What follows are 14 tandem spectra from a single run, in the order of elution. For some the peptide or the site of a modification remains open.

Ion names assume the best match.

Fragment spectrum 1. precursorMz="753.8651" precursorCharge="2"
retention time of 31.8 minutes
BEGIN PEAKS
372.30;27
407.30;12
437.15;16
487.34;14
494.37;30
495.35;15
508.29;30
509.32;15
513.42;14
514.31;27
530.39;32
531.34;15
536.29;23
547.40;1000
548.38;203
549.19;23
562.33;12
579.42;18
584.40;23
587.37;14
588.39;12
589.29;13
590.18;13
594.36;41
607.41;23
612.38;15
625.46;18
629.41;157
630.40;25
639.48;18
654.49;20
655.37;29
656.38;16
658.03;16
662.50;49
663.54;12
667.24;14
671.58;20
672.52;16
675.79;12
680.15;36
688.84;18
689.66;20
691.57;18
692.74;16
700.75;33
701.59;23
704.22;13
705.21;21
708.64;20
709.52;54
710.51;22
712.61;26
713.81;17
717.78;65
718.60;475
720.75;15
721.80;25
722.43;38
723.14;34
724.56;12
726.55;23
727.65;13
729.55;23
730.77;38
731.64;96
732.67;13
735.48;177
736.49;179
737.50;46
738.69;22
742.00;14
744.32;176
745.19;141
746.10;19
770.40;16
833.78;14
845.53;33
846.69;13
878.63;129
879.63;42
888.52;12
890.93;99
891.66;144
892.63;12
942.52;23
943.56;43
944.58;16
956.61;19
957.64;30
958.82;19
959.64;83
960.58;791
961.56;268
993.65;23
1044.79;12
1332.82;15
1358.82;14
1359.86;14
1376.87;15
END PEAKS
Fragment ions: b4 = 514.31, y4-17 = 530.39, y4-17+i = 531.34, y4 = 547.40, y4+i = 548.38, b5 = 629.41, b5+i = 630.40, y5 = 662.50, y5+i = 663.54, b7 = 845.53, b7+i = 846.69, y7 = 878.63, y7+i = 879.63, b8-18 = 942.52, b8-17 = 943.56, b8-17+i = 944.58, b8 = 960.58, b8+i = 961.56, y8 = 993.65
Assignment: REVEN(deam)SEDPKFR, probability 95%
PTMs: deamidation on N5
Chemical formula: C63H99N19O24
Precursor neutral mass: 1505.716 Da
Order not fixed by the main ion series: R1-E4, S6-E7, P9-R12

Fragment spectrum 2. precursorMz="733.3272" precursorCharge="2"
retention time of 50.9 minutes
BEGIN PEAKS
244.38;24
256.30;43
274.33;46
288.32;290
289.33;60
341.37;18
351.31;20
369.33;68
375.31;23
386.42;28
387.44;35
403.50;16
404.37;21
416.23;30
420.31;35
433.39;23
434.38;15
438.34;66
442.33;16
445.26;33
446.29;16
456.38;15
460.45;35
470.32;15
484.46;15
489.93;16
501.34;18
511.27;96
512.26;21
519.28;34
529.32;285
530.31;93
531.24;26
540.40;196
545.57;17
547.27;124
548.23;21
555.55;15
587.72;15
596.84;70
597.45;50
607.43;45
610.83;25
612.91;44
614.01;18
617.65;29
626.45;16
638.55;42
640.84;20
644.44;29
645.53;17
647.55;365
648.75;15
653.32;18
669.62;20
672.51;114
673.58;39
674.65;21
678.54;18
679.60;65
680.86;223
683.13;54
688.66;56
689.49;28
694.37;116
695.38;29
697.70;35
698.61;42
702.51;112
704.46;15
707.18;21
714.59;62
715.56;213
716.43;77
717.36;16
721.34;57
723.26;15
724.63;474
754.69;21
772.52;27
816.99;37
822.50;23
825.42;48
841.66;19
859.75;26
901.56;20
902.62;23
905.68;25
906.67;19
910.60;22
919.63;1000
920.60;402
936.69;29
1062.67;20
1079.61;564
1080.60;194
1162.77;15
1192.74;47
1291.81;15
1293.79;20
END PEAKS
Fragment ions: b3-18 = 256.30, b3 = 274.33, b4-18 = 369.33, b4 = 387.44, y3-17 = 416.23, y3 = 433.39, a5 = 519.28, b5-18 = 529.32, b5-18+i = 530.31, y8^2 = 540.40, b5 = 547.27, b5+i = 548.23, y4 = 607.43, b6 = 644.44, y10^2 = 647.55, y5 = 694.37, y5+i = 695.38, p-18^2 = 724.63, b7 = 772.52, y6 = 822.50, y7-18 = 901.56, y7 = 919.63, y7+i = 920.60, y8 = 1079.61, y8+i = 1080.60, y9 = 1192.74, y10 = 1293.79
Assignment: TATLC(cam)PQSC(pam)EER, probability 90%
PTMs: carbamidomethylation on C5 and propionamide on C9
Chemical formula: C57H96N18O23S2
Precursor neutral mass: 1464.640 Da
Order not fixed by the main ion series: T1-A2, E10-R12

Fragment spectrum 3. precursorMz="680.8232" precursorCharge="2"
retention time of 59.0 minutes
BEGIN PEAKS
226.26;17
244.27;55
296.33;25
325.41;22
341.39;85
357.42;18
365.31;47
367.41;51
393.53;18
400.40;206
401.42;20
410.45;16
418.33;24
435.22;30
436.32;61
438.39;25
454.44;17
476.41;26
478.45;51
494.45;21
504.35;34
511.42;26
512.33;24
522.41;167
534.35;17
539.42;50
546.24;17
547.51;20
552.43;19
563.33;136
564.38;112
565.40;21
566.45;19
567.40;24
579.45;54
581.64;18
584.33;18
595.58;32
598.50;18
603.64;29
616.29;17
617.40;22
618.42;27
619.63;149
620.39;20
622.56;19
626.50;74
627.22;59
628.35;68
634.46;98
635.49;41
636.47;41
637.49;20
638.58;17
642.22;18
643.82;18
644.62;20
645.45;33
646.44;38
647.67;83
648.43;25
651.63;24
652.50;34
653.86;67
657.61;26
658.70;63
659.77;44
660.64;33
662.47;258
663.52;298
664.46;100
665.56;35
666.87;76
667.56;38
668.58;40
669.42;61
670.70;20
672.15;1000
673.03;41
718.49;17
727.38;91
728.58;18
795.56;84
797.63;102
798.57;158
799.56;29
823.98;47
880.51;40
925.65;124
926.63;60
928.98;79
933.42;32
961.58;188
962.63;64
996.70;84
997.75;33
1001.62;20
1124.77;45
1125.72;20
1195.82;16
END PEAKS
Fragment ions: b3 = 365.31, y4 = 400.40, y4+i = 401.42, b4-18 = 418.33, b4 = 436.32, b5-17 = 547.51, y5 = 563.33, y6-17 = 617.40, y6 = 634.46, y6+i = 635.49, p-18^2 = 672.15, b6 = 727.38, y7 = 797.63, b7 = 798.57, b7+i = 799.56, y8 = 925.65, y8+i = 926.63, b8 = 961.58, b8+i = 962.63, y9 = 996.70, y9+i = 997.75, y10 = 1124.77, y10+i = 1125.72
Assignment: (fo)-HAQAQYAYPGAR, probability 85%
PTMs: formylation on the N-terminus
Chemical formula: C60H85N19O18
Precursor neutral mass: 1359.632 Da
Order not fixed by the main ion series: H1-A2, P9-R12

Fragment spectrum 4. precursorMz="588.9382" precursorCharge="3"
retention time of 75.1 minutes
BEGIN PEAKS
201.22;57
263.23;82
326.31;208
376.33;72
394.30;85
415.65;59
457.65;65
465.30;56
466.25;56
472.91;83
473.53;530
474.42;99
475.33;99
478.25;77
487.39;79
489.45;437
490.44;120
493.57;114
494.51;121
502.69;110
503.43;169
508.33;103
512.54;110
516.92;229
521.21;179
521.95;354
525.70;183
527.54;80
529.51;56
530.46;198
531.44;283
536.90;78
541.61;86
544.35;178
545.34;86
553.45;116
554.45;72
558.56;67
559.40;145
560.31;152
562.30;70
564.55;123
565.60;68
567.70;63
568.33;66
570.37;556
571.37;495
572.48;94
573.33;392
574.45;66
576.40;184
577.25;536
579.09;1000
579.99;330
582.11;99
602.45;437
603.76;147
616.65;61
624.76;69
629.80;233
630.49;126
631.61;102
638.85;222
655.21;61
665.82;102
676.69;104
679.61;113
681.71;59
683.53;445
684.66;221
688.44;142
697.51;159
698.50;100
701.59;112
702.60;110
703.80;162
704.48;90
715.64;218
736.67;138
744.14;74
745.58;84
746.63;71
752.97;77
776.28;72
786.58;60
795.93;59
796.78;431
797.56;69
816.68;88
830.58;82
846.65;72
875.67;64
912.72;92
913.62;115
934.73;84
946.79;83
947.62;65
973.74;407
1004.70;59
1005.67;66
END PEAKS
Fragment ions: y4 = 489.45, y9^2 = 570.37, b9-18^2 = 573.33, y5 = 602.45, b10^2 = 638.85, b11^2 = 688.44, y6 = 715.64, b12^2 = 752.97, b6 = 786.58, y7 = 816.68
Assignment: QEHC(pam)GC(cam)YTLLVENK, probability 40%
Precursor neutral mass: 1763.793 Da

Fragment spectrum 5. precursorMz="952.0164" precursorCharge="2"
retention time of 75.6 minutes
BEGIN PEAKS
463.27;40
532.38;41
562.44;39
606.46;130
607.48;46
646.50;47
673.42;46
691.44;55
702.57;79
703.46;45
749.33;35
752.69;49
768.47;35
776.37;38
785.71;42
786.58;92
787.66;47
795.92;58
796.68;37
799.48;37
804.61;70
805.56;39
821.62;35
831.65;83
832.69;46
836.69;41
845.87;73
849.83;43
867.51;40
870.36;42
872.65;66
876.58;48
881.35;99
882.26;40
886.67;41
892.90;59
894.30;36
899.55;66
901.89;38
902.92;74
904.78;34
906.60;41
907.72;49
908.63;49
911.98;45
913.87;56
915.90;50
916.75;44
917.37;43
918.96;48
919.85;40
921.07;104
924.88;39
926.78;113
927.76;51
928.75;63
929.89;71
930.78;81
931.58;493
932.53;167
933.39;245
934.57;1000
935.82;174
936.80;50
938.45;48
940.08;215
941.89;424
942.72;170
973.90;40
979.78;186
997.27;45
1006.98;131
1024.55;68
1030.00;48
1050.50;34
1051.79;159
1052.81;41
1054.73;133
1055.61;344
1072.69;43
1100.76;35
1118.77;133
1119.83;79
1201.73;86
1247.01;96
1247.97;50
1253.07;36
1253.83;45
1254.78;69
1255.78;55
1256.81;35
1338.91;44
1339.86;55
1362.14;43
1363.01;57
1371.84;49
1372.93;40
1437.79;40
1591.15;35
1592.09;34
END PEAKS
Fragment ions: y5 = 532.38, y7 = 702.57, y7+i = 703.46, b9-17 = 768.47, b9 = 785.71, y8 = 831.65, y8+i = 832.69, b10 = 872.65, y18^2 = 881.35, y9 = 930.78, b12-18 = 1054.73, b12-17 = 1055.61, b12 = 1072.69, y11-18 = 1100.76, y11 = 1118.77, y11+i = 1119.83, b13 = 1201.73, y12 = 1247.01, y12+i = 1247.97, b15 = 1371.84, b15+i = 1372.93
Assignment: AAAVGTAN(deam)KSTVEGIQASVK, probability 90%
PTMs: deamidation on N8
Chemical formula: C80H139N23O30
Precursor neutral mass: 1902.018 Da
Order not fixed by the main ion series: A3-N8, G14-I15, Q16-K20

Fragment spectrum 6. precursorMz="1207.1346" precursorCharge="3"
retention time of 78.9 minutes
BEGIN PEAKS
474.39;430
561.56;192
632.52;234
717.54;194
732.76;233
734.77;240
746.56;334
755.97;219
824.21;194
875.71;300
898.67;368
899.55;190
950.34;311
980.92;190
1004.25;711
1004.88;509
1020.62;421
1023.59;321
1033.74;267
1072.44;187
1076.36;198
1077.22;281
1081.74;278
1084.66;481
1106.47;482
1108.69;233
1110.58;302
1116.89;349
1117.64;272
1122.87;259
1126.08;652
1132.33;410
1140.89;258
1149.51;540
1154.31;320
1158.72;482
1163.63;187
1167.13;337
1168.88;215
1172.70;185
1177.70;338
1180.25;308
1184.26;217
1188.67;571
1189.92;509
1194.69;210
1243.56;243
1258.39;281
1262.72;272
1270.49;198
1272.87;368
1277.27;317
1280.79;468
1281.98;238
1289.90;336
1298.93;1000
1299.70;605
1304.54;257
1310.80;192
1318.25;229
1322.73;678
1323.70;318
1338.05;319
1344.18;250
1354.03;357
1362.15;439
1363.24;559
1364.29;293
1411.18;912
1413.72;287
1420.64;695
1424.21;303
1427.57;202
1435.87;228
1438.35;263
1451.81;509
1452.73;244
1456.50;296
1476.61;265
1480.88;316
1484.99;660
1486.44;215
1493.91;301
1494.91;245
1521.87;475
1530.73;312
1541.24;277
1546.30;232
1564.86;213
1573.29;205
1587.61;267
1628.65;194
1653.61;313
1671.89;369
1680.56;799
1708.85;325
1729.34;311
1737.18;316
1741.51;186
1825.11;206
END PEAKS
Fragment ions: y4 = 474.39, y5 = 561.56, y6 = 632.52, y7 = 746.56, y8 = 875.71, y9 = 1004.88, b8 = 1023.59, y19-18^2 = 1076.36, y20-18^2 = 1140.89, y20^2 = 1149.51, b10 = 1194.69, y11-18 = 1262.72, y11 = 1280.79, y11+i = 1281.98, b11 = 1322.73, b11+i = 1323.70, y24^2 = 1363.24, y25^2 = 1420.64, b12 = 1451.81, b12+i = 1452.73, y13 = 1480.88, b27-18^2 = 1564.86, b29^2 = 1680.56, b14 = 1708.85, b30^2 = 1737.18
Assignment: MQEDEFDQGNQEQEDNSN(deam)AEM(ox)EEENASNVNK, probability 45%; else MQEDEFDQGNQEQEDN(deam)SNAEM(ox)EEENASNVNK, probability 30%; else MQEDEFDQGNQEQ(deam)EDNSNAEM(ox)EEENASNVNK, probability 5%
Too few site-determining ions to place the modification firmly.
Precursor neutral mass: 3618.382 Da

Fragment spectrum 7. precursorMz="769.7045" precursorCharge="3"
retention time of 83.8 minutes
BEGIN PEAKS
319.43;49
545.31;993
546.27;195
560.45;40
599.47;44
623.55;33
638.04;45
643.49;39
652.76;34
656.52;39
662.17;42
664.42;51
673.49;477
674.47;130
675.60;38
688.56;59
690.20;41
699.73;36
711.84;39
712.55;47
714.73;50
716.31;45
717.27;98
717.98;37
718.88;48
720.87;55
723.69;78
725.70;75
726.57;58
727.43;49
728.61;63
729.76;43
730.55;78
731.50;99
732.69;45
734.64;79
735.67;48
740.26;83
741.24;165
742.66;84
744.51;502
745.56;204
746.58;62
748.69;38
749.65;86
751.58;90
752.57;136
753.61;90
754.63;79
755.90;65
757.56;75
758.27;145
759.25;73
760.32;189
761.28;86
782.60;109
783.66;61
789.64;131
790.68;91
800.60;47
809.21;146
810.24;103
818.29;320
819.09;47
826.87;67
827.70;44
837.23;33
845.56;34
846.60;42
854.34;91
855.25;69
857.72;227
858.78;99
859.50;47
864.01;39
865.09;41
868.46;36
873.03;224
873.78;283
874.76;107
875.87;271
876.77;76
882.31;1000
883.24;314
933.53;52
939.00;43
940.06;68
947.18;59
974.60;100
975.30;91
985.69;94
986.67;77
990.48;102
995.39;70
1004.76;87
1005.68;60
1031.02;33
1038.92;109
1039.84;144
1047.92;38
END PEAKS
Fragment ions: y3 = 319.43, y5 = 545.31, y5+i = 546.27, b5 = 560.45, y6 = 673.49, y6+i = 674.47, b6 = 688.56, y7 = 744.51, y7+i = 745.56, y14^2 = 760.32, b14^2 = 782.60, b7 = 789.64, b15-18^2 = 809.21, b15^2 = 818.29, y8 = 857.72, y8+i = 858.78, b16-18^2 = 873.03, b16^2 = 882.31, y18^2 = 974.60, b9 = 985.69, y9 = 1004.76, y9+i = 1005.68, b19^2 or y19^2 = 1038.92
Assignment: TEEAEKTPVGSC(pam)FLAQPESGR, probability 70%
Precursor neutral mass: 2306.092 Da

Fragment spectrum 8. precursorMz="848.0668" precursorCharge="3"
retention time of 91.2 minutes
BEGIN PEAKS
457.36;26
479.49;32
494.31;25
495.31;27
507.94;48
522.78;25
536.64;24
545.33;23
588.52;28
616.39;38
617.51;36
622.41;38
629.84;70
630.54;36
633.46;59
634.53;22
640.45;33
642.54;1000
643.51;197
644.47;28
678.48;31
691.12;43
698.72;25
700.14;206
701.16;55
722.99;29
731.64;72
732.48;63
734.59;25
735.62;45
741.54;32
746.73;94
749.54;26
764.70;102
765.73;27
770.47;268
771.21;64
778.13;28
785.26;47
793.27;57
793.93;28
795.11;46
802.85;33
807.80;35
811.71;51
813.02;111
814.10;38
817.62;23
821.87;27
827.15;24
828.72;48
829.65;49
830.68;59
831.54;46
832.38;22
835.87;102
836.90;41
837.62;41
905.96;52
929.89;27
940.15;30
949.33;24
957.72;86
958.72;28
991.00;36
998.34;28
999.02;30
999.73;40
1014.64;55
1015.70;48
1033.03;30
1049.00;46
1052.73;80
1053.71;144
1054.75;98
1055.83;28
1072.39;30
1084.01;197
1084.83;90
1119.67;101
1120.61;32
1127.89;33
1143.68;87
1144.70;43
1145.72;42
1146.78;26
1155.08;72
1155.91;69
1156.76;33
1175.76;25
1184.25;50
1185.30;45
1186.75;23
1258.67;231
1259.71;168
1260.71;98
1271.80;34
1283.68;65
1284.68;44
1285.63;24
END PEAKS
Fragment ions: none made
Assignment: unknown
Precursor neutral mass: 2541.179 Da

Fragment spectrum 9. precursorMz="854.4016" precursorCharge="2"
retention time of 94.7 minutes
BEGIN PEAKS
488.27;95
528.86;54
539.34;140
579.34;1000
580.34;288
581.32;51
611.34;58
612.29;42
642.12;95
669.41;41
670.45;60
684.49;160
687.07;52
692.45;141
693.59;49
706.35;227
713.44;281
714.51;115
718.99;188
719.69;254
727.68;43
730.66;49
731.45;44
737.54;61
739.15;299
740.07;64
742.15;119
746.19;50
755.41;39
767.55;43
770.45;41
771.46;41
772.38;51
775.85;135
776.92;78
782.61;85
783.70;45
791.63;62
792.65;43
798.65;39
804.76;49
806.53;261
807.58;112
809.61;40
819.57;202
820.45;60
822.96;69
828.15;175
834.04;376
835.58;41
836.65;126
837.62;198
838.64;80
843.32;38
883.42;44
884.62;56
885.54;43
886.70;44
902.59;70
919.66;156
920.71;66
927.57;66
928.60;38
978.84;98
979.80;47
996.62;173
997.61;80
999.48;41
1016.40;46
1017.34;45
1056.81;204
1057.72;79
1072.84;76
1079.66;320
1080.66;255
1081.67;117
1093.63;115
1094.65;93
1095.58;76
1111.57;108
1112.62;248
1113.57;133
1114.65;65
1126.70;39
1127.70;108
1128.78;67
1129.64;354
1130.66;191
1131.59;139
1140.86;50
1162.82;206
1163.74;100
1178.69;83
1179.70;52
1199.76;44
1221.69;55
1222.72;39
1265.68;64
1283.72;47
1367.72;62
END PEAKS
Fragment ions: y5 = 579.34, y5+i = 580.34, b6-18 = 611.34, y6 = 692.45, y6+i = 693.59, y13^2 = 739.15, b7-18 = 771.46, b7-17 = 772.38, y7 = 806.53, y7+i = 807.58, y8 = 919.66, y8+i = 920.71, b9-17 = 999.48, y9 = 1079.66, y9+i = 1080.66, b10-18 = 1111.57, b10-17 = 1112.62, b10-17+i = 1113.57, b10 = 1129.64, b10+i = 1130.66, y10 = 1178.69, y10+i = 1179.70, b12 = 1283.72
Assignment: C(pam)GPNSVC(cam)INLPGSYR, probability 90%
PTMs: propionamide on C1 and carbamidomethylation on C7
Chemical formula: C71H114N22O23S2
Precursor neutral mass: 1706.789 Da
Order not fixed by the main ion series: C1-G2, P3-S5, P11-G12, S13-R15

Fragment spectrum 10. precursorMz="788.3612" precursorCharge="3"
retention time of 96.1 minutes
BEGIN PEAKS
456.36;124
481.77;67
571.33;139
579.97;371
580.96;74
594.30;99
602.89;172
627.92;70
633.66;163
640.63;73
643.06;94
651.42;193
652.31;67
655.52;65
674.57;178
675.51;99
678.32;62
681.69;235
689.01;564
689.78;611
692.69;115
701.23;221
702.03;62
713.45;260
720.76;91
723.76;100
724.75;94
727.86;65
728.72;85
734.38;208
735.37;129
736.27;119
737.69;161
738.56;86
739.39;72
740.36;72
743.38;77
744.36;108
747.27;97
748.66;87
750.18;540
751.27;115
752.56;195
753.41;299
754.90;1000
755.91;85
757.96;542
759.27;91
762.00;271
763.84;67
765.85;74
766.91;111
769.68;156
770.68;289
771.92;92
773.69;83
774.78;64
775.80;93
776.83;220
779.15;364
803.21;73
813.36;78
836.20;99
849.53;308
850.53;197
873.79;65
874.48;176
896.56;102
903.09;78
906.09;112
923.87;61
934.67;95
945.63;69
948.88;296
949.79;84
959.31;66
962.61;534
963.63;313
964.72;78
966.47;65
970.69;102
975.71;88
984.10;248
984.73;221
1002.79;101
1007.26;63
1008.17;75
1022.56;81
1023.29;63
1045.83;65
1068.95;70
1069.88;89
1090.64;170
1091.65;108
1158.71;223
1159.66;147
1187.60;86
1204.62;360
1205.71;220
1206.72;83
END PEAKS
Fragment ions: y4 = 456.36, y5 = 571.33, y10^2 = 579.97, b11^2 = 602.89, b12^2 = 651.42, b13^2 or b19^3 = 701.23, y6 = 734.38, y6+i = 735.37, y20^3 = 750.18, y7 = 849.53, y7+i = 850.53, b16^2 = 896.56, y8 = 962.61, y8+i = 963.63, y18^2 = 1007.26, b18^2 = 1022.56, b10 = 1090.64, b10+i = 1091.65, y10 = 1158.71, y10+i = 1159.66, b11 = 1204.62, b11+i = 1205.71
Assignment: DSFDDRGPSLNPVLDYDHGSR via the M+1 peak, probability 75%; else DSFDDRGPSLN(deam)PVLDYDHGSR, probability 10%
Either deamidation, or the instrument picked a heavier isotope.
Precursor neutral mass: 2362.062 Da (M+1 peak)

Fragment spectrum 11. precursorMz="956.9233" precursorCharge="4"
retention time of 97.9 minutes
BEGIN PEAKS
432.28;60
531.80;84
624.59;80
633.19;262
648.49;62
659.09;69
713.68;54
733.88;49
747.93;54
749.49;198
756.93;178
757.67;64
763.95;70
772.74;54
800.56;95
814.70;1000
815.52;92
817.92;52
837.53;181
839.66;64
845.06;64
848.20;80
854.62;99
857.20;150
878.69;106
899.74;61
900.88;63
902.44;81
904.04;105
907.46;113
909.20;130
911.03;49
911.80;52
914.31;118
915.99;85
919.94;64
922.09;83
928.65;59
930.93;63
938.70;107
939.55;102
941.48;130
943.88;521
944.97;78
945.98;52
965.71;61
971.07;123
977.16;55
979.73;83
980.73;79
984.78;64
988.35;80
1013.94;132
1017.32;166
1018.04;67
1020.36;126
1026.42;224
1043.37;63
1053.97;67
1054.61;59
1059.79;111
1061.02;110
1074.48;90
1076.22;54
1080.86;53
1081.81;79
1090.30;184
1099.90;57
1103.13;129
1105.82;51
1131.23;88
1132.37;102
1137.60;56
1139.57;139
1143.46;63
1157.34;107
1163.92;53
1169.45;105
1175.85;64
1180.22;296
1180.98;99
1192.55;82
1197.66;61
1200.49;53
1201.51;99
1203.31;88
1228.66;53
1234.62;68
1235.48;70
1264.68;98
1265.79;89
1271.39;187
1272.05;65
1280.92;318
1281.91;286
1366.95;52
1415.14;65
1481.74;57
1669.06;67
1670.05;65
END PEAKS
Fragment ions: y6 = 648.49, y7 = 749.49, b24^3 = 854.62, b17^2 = 914.31, b26^3 = 915.99, b9-17 = 941.48, b29^3 = 1026.42, b20^2 = 1043.37, b21^2 = 1099.90, b22^2 = 1157.34, b23^2 = 1201.51, y12 = 1264.68, y12+i = 1265.79, b24^2 = 1280.92
Assignment: SEDSKKPADDQ(deam)DPIDALSGDLDSC(cam)PSTTETSQNTAK, probability 45%; else SEDSKKPADDQDPIDALSGDLDSC(cam)PSTTETSQNTAK via the M+1 peak, probability 5%; else SEDSKKPADDQDPIDALSGDLDSC(cam)PSTTETSQN(deam)TAK, probability 5%
Precursor neutral mass: 3823.664 Da

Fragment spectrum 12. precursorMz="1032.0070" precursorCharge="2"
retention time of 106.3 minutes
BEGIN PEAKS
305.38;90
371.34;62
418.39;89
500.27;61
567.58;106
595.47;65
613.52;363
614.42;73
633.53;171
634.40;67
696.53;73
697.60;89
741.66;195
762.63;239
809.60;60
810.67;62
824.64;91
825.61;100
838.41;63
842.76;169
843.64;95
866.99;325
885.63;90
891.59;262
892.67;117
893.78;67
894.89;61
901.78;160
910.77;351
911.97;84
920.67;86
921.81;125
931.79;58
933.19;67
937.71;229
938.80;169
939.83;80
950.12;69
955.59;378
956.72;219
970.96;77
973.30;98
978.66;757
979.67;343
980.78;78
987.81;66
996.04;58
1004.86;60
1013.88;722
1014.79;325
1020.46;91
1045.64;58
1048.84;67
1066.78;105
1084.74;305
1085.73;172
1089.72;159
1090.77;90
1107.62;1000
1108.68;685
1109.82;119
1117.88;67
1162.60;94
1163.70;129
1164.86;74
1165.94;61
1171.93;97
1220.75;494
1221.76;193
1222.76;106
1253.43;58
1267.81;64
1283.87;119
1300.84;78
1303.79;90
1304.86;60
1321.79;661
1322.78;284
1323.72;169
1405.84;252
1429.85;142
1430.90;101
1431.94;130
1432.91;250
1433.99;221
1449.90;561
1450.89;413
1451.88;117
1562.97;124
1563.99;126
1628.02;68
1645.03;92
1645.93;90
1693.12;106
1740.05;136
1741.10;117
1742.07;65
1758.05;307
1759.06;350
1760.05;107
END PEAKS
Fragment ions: y3 = 305.38, b3 = 371.34, y4 = 418.39, b4 = 500.27, b5-18 = 595.47, b5 = 613.52, b5+i = 614.42, y6 = 633.53, y6+i = 634.40, b6 = 741.66, y7 = 762.63, b7-18 = 824.64, b7-17 = 825.61, y8 = 891.59, y8+i = 892.67, y16-18^2 = 901.78, y16^2 = 910.77, b8-18 = 937.71, b8-18+i = 938.80, b8 = 955.59, b8+i = 956.72, y9 = 978.66, y9+i = 979.67, b9-18 = 1066.78, b9 = 1084.74, b9+i = 1085.73, y10 = 1107.62, y10+i = 1108.68, y11 = 1220.75, y11+i = 1221.76, b11-17 = 1283.87, b11 = 1300.84, y12-18 = 1303.79, y12 = 1321.79, y12+i = 1322.78, b12 = 1429.85, b12+i = 1430.90, y13 = 1449.90, y13+i = 1450.89, y14 = 1562.97, y14+i = 1563.99, b14-17 = 1628.02, b14 = 1645.03, b14+i = 1645.93, b15-18 = 1740.05, b15-18+i = 1741.10, b15 = 1758.05, b15+i = 1759.06
Assignment: LEQEIQTLESEESQISAK via the M+1 peak, probability 90%
PTMs: none
Chemical formula: C86H144N22O36
Precursor neutral mass: 2061.999 Da (M+1 peak)
Order not fixed by the main ion series: L1-E2, S13-Q14, S16-K18

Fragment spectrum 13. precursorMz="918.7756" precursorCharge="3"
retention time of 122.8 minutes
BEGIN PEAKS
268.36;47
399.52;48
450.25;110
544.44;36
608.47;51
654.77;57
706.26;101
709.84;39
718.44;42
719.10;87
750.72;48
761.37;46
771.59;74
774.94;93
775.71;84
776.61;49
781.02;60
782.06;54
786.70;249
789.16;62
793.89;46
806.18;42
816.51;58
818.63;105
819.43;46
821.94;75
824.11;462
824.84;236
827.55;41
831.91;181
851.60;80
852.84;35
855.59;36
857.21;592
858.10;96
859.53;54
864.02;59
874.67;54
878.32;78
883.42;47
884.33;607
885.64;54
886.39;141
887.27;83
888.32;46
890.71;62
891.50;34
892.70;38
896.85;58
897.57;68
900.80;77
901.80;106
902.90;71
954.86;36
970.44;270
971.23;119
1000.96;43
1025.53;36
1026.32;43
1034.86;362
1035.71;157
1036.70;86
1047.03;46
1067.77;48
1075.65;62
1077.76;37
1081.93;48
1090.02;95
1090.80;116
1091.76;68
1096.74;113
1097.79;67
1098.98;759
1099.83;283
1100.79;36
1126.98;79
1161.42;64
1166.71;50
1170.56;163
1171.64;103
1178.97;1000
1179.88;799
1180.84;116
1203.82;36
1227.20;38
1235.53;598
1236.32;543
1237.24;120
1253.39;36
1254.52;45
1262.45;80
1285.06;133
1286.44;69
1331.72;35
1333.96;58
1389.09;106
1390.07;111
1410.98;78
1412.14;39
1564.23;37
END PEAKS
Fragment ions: y12^2 = 718.44, y13^2 = 774.94, b7 = 816.51, y20^3 = 824.11, y21^3 = 857.21, y16^2 = 970.44, y17^2 = 1034.86, y18^2 = 1098.98, y19^2 = 1178.97, y20^2 = 1235.53, y21^2 = 1285.06
Assignment: VSVLC(cam)QENYLIQEGEEITC(cam)KD(me)GR, probability 30%; else VSVLC(cam)QENYLIQEGE(me)EITC(cam)KDGR, probability 20%; else VSVLC(cam)QENYLIQEGEE(me)ITC(cam)KDGR, probability 20%; else VSVLC(cam)QENYLIQEGEEITC(cam)K(me)DGR, probability 10%
Too few site-determining ions to place the modification firmly.
Precursor neutral mass: 2753.305 Da

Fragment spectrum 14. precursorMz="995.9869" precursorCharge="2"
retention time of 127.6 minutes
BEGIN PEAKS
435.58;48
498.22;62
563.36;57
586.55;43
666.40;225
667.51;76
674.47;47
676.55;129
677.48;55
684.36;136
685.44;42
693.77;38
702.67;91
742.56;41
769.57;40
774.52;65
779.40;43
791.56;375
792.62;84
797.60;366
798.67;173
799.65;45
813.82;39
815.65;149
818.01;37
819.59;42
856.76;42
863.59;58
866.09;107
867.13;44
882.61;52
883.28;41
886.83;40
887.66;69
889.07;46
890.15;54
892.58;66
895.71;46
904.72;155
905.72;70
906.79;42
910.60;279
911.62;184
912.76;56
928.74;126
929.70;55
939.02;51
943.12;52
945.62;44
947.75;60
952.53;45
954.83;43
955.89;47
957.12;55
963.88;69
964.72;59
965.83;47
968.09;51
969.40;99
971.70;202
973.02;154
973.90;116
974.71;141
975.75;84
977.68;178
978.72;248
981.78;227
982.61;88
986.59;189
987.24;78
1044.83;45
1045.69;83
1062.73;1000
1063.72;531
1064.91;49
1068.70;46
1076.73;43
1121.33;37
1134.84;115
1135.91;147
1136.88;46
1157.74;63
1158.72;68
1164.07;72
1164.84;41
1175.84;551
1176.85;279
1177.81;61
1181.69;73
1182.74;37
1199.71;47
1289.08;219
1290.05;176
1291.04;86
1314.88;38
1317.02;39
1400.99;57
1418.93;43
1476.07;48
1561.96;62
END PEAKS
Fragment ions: a6 = 674.47, y6 = 676.55, y6+i = 677.48, b6-18 = 684.36, b6-18+i = 685.44, b6 = 702.67, y7-17 = 774.52, y7 = 791.56, y7+i = 792.62, b7-18 = 797.60, b7-18+i = 798.67, b7 = 815.65, y16^2 = 882.61, y8-17 = 887.66, y8 = 904.72, y8+i = 905.72, b8-18 = 910.60, b8-18+i = 911.62, b8 = 928.74, b8+i = 929.70, a9 = 971.70, y9-17 = 974.71, y9-17+i = 975.75, p-18^2 = 986.59, y10-18 = 1044.83, y10-17 = 1045.69, y10 = 1062.73, y10+i = 1063.72, b10-18 = 1068.70, y11-18 = 1157.74, y11 = 1175.84, y11+i = 1176.85, b11 = 1199.71, y12 = 1289.08, y12+i = 1290.05, b12 = 1314.88, y14 = 1561.96
Assignment: EPSDSWLIASLDLQNSSK via the M+1 peak, probability 90%
PTMs: none
Chemical formula: C86H136N22O32
Precursor neutral mass: 1989.959 Da (M+1 peak)
Order not fixed by the main ion series: E1-P2, S3-D4, S5-W6, A9-S10, L13-K18

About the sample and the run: The sample comes from Homo sapiens. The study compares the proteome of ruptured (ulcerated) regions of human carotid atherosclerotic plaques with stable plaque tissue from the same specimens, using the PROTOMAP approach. 100 µg protein extract separated on 10% SDS-PAGE; each lane cut into 22 bands, in-gel trypsin digestion; label-free LC-MS/MS on LTQ or LTQ Orbitrap Velos. Conditions of this sample: material: carotid atherosclerotic plaque tissue; clinical group: carotid atherosclerosis; method: SDS-PAGE in-gel tryptic digest, label-free LC-MS/MS; fraction: gel band 4. The peptides result from digestion with trypsin. Tandem mass spectra were obtained by CID. Fragment m/z values are accurate only to about 0.5.